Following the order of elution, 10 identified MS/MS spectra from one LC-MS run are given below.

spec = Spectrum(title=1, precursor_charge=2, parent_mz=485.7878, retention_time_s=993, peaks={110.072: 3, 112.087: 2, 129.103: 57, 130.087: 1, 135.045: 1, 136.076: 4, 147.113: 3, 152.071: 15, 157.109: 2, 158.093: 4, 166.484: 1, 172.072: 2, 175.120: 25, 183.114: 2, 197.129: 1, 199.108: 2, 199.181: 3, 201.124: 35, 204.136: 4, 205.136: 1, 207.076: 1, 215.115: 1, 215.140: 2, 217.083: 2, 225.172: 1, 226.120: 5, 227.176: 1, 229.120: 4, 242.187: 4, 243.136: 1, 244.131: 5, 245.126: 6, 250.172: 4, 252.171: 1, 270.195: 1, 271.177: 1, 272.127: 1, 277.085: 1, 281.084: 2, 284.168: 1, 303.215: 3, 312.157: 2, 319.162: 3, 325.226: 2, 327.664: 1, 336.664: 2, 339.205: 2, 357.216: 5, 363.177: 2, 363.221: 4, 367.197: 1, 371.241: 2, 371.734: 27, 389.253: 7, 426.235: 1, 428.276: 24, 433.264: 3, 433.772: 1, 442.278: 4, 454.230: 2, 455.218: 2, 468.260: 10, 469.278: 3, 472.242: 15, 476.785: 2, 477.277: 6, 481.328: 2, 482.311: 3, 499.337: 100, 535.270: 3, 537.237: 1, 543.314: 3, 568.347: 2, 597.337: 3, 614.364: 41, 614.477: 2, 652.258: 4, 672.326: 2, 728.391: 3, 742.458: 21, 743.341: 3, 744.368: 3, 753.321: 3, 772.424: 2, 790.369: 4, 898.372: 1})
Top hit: DLKDPVKR (prob. 99%)
Assigned peaks: 112.087 (immonium R-NH3); 157.109 (y1-H2O); 158.093 (y1-NH3); 175.120 (y1); 197.129 (internal PV); 201.124 (a2); 229.120 (b2); 242.187 (internal LK); 244.131 (internal KD); 250.172 (y4^2); 303.215 (y2); 312.157 (internal DPV); 325.226 (internal PVK); 339.205 (b3-H2O); 357.216 (b3); 363.221 (y6-NH3^2); 371.734 (y6^2); 428.276 (y7^2); 454.230 (b4-H2O); 455.218 (b4-NH3); 472.242 (b4); 476.785 (prec-H2O^2); 477.277 (prec-NH3^2); 481.328 (y4-H2O); 482.311 (y4-NH3); 499.337 (y4); 597.337 (y5-NH3); 614.364 (y5); 742.458 (y6)

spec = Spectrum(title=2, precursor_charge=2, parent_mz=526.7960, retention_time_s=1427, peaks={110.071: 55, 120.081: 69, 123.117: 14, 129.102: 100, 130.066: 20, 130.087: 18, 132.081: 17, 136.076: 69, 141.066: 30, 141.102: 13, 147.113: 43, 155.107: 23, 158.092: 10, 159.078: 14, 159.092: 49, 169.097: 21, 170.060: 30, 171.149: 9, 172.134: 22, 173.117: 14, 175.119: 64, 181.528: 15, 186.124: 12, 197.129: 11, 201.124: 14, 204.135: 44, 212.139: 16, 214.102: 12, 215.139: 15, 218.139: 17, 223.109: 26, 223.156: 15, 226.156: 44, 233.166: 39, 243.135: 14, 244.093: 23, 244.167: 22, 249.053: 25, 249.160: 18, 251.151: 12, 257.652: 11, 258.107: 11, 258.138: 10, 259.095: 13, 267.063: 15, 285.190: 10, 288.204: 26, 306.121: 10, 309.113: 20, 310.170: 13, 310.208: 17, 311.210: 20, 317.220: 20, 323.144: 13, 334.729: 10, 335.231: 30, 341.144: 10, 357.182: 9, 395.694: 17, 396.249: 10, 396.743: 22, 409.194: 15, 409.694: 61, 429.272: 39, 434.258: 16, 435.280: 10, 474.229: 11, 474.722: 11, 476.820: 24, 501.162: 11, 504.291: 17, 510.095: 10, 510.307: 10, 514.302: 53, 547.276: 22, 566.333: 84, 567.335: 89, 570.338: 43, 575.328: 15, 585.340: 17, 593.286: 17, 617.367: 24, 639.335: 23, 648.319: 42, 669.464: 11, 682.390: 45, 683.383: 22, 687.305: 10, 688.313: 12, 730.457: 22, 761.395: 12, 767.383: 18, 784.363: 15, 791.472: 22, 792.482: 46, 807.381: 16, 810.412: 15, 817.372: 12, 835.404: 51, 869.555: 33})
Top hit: ANHIISEIR (prob. 90%)
Assigned peaks: 110.071 (immonium H); 158.092 (a2); 175.119 (y1); 288.204 (y2); 306.121 (b3-NH3); 323.144 (b3); 434.258 (y7^2); 617.367 (y5); 730.457 (y6)

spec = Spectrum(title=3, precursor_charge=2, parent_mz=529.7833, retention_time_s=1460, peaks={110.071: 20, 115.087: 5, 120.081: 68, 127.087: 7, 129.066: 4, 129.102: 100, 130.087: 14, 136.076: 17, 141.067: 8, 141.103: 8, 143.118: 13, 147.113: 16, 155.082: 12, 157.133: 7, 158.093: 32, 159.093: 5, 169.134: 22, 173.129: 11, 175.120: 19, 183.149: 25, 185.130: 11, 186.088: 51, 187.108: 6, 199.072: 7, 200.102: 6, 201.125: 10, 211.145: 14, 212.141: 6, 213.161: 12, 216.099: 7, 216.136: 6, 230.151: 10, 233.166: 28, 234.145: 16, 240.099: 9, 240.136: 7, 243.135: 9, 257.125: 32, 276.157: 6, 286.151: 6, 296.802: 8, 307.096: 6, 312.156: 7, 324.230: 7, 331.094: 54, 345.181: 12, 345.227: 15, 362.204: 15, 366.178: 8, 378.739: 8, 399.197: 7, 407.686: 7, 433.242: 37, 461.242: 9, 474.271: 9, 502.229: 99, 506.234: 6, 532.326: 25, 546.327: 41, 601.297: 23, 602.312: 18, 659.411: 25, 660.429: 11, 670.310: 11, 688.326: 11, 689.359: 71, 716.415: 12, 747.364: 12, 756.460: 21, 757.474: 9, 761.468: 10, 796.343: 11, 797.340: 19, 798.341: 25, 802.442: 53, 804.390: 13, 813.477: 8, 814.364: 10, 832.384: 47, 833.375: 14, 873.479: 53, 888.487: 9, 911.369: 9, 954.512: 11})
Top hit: NAALSQELGR (prob. 99%)
Assigned peaks: 158.093 (a2); 175.120 (y1); 186.088 (b2); 240.099 (b3-NH3); 257.125 (b3); 345.181 (y6^2); 345.227 (y3); 474.271 (y4); 689.359 (y6); 802.442 (y7); 873.479 (y8)

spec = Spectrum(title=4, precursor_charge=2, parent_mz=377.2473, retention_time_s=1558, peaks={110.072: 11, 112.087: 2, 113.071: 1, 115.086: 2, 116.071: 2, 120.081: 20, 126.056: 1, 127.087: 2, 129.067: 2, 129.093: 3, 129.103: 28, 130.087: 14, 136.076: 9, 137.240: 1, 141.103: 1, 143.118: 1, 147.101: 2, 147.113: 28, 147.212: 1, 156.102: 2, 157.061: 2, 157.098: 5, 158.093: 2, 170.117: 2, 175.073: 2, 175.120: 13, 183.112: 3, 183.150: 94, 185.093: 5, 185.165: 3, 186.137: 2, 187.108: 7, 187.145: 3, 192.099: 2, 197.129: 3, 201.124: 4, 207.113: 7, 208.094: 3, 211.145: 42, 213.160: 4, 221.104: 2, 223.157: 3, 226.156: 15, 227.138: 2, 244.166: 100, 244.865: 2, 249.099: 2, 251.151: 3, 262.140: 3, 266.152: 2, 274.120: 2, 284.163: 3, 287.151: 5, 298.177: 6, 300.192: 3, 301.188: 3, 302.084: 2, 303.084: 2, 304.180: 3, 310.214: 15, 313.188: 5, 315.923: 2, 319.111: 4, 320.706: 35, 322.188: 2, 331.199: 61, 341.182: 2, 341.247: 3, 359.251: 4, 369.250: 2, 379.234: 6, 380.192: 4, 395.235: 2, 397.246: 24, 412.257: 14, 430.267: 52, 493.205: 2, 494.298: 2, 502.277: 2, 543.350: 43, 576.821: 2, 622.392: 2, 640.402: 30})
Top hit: IPIVSPK (prob. 99%)
Assigned peaks: 129.103 (y1-H2O); 130.087 (y1-NH3); 147.113 (y1); 157.098 (internal SP-CO); 183.150 (a2); 185.093 (internal SP); 185.165 (internal IV-CO); 187.108 (internal VS); 211.145 (b2); 213.160 (internal IV); 226.156 (y2-H2O); 227.138 (y2-NH3); 244.166 (y2); 266.152 (internal VSP-H2O); 284.163 (internal VSP); 300.192 (internal IVS); 310.214 (internal PIV); 313.188 (y3-H2O); 320.706 (y6^2); 331.199 (y3); 397.246 (internal PIVS); 412.257 (y4-H2O); 430.267 (y4); 494.298 (internal PIVSP); 543.350 (y5); 622.392 (y6-H2O); 640.402 (y6)

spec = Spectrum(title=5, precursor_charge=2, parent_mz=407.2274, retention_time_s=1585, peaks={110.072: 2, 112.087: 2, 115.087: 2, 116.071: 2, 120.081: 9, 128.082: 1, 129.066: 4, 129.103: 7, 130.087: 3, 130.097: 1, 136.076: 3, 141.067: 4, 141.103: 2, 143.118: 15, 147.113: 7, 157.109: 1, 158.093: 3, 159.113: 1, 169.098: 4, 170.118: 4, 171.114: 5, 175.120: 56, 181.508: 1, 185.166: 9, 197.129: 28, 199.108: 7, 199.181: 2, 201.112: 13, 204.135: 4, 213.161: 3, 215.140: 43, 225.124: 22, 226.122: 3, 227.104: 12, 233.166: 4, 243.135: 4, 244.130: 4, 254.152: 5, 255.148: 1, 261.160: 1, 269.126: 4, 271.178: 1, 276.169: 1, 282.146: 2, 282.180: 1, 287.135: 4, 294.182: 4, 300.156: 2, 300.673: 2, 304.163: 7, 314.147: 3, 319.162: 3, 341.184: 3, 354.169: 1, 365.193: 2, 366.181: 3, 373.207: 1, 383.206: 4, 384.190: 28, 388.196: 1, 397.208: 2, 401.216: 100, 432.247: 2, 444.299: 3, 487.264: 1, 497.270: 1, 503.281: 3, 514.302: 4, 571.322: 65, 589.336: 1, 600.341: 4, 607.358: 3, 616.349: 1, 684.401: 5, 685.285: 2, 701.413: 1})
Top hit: ELGLPER (prob. 99%)
Assigned peaks: 112.087 (immonium R-NH3); 143.118 (internal LG-CO); 157.109 (y1-H2O); 158.093 (y1-NH3); 171.114 (internal LG); 175.120 (y1); 199.108 (internal PE-CO); 215.140 (a2); 225.124 (b2-H2O); 227.104 (internal PE); 243.135 (b2); 282.146 (b3-H2O); 287.135 (y2-NH3); 300.156 (b3); 304.163 (y2); 383.206 (y3-H2O); 384.190 (y3-NH3); 397.208 (internal GLPE); 401.216 (y3); 497.270 (y4-NH3); 514.302 (y4); 571.322 (y5); 684.401 (y6)

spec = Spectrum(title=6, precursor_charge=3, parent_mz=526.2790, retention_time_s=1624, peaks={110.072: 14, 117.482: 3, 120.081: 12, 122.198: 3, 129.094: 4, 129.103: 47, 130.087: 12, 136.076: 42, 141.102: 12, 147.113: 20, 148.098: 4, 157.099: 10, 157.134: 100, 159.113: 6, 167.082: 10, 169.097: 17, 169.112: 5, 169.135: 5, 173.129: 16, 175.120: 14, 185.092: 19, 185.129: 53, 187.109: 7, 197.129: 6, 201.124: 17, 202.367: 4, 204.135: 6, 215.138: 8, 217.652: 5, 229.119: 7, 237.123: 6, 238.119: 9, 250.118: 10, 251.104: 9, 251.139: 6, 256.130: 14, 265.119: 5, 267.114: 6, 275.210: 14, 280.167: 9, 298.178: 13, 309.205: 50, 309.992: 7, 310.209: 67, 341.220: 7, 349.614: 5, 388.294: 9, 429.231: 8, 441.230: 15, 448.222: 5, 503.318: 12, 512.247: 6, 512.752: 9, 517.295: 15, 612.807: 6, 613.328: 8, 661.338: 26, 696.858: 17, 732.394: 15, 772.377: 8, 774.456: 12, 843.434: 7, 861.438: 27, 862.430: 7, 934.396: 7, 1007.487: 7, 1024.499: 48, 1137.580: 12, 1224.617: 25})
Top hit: AIAPSIYENDDIKK (prob. 99%)
Assigned peaks: 129.103 (y1-H2O); 130.087 (y1-NH3); 136.076 (immonium Y); 141.102 (internal AP-CO); 147.113 (y1); 157.099 (internal PS-CO); 157.134 (a2); 167.082 (internal PS-H2O); 169.097 (internal AP); 173.129 (internal SI-CO); 185.092 (internal PS); 185.129 (b2); 201.124 (internal SI); 229.119 (internal DI); 238.119 (internal APS-H2O); 256.130 (internal APS); 275.210 (y2); 280.167 (internal PSI-H2O); 298.178 (internal PSI); 388.294 (y3); 441.230 (y11^3); 503.318 (y4); 512.752 (y8^2); 612.807 (y10^2); 661.338 (y11^2); 696.858 (y12^2); 732.394 (y6); 843.434 (y7-H2O); 861.438 (y7); 1024.499 (y8); 1137.580 (y9); 1224.617 (y10)

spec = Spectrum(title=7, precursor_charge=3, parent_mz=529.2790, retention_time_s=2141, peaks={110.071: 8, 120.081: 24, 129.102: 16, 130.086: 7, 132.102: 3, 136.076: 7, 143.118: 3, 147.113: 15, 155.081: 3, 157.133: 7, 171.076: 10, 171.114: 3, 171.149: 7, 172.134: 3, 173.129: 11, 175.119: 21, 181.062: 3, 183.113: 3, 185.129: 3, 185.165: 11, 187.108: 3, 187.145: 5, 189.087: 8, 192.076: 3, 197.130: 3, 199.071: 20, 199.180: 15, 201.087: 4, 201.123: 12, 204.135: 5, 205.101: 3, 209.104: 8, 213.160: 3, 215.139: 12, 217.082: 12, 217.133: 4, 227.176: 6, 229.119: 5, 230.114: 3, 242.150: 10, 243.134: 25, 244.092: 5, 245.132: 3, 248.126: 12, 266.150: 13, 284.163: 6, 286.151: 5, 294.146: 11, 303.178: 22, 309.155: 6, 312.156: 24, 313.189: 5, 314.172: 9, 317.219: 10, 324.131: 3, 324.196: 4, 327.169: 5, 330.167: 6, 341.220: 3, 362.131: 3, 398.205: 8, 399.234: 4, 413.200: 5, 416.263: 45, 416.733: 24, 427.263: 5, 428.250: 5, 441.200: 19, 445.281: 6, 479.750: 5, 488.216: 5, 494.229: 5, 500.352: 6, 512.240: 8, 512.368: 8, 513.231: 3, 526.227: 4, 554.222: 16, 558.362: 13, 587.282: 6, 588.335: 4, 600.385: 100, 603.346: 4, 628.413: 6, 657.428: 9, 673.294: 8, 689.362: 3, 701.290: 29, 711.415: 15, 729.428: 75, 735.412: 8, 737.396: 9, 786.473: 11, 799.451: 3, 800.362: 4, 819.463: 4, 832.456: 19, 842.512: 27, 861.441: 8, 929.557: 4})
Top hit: AHDTEFVEVIQLGK (prob. 99%)
Assigned peaks: 110.071 (immonium H); 120.081 (immonium F); 129.102 (y1-H2O); 130.086 (y1-NH3); 147.113 (y1); 187.108 (y2-NH3); 204.135 (y2); 209.104 (b2); 317.219 (y3); 324.131 (b3); 428.250 (y4-NH3); 445.281 (y4); 526.227 (a5); 554.222 (b5); 558.362 (y5); 657.428 (y6); 673.294 (a6); 689.362 (y12^2); 701.290 (b6); 786.473 (y7); 800.362 (b7)

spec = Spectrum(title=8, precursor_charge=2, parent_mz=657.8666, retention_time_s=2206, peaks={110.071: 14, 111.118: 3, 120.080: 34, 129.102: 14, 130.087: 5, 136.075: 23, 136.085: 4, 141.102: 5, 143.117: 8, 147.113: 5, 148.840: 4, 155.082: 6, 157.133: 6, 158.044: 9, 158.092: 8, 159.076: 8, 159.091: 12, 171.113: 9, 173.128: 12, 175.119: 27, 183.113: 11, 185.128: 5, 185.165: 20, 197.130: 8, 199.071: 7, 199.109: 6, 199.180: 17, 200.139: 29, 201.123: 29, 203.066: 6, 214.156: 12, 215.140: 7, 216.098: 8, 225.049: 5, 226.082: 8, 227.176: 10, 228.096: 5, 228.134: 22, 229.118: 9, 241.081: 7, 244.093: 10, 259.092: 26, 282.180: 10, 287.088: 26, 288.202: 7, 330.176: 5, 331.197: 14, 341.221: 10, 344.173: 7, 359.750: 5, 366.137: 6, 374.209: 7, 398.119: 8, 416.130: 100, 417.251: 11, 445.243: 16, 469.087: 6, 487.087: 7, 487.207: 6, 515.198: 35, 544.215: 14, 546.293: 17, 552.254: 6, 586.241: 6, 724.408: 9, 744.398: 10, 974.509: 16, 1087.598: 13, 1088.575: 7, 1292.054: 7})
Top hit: NLIESLVTNPSK (prob. 99%)
Assigned peaks: 129.102 (y1-H2O); 130.087 (y1-NH3); 147.113 (y1); 200.139 (a2); 228.134 (b2); 331.197 (y3); 341.221 (b3); 445.243 (y4); 546.293 (y5); 974.509 (y9); 1087.598 (y10)

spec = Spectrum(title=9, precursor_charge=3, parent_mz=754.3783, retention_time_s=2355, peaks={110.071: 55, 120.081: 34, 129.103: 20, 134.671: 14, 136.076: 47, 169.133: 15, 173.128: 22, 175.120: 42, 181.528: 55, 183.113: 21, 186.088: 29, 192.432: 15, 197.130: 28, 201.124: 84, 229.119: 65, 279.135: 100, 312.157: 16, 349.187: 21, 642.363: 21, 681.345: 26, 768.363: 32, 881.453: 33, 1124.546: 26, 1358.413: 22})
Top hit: GQVNQAVGQAAINELSNAFSSR (prob. 90%)
Assigned peaks: 120.081 (immonium F); 175.120 (y1); 186.088 (b2); 349.187 (y3); 681.345 (y6); 768.363 (y7); 881.453 (y8); 1124.546 (y10)

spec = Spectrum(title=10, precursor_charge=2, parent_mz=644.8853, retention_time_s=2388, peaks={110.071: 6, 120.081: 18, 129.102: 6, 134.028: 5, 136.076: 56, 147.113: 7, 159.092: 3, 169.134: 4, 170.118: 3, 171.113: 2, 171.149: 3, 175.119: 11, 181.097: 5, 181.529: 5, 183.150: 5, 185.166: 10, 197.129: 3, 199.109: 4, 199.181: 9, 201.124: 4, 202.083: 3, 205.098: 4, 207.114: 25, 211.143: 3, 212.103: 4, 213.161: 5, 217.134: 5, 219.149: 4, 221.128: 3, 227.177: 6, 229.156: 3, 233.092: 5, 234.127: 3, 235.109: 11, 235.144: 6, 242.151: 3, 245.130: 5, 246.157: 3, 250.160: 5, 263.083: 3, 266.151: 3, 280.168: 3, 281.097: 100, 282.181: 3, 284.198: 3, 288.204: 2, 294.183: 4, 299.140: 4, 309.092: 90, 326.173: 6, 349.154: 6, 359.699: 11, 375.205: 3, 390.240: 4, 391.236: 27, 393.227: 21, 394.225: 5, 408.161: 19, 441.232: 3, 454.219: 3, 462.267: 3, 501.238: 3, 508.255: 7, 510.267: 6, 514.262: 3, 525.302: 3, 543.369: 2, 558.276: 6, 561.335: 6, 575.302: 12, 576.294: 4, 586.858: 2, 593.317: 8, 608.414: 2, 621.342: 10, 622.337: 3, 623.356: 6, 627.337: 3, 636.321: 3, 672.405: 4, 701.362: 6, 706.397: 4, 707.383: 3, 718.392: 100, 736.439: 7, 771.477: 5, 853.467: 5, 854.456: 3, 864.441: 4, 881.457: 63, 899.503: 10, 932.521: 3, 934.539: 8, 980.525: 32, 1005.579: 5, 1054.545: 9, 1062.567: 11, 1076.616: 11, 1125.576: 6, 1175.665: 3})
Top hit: IVAAYVEALIAR (prob. 90%)
Assigned peaks: 136.076 (immonium Y); 175.119 (y1); 185.166 (a2); 213.161 (b2); 246.157 (y2); 284.198 (b3); 543.369 (y5); 672.405 (y6); 771.477 (y7); 934.539 (y8); 1005.579 (y9); 1076.616 (y10)

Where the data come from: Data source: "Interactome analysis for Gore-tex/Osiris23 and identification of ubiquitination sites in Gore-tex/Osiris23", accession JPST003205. The biological material was derived from Drosophila melanogaster. Experimental condition: strain: Schneider 2 (S2) cells; material: cultured cells; medium: Sf-900II serum-free medium. Proteins were proteolysed with trypsin.